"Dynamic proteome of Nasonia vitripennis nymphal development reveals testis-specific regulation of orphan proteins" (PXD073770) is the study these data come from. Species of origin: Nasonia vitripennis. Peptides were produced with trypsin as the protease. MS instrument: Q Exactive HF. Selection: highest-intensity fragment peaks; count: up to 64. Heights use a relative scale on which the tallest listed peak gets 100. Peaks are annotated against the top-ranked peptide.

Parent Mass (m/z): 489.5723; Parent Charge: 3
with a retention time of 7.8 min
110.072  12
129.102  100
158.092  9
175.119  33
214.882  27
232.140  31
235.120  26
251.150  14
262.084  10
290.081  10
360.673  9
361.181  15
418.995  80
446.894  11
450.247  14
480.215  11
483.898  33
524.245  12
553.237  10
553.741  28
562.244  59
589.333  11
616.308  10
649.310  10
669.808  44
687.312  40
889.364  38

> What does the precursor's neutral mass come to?
Take the m/z, subtract 1.00728, multiply what remains by 3, and you get 1465.695 Da.

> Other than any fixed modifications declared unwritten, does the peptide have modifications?
No modification to report.

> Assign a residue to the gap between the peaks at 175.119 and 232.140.
The peaks are 57.021 apart, matching glycine (G) with residue mass 57.021.

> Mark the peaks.
175.12 (y1) | 232.14 (y2) | 361.18 (y3) | 524.25 (y4) | 687.31 (y5) | 889.36 (y7) | 562.24 (y9 2+) | 669.81 (y11 2+) | 158.09 (y1-NH3) | 553.24 (y9-H2O 2+) | 483.90 (parent-NH3 3+) | 235.12 (PH internal) | 450.25 (SKPH internal) | 110.07 (H immonium)

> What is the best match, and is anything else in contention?
KSKPHSDYYEGR (near certain)

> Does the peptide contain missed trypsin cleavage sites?
Yes; the enzyme missed 1, after K1.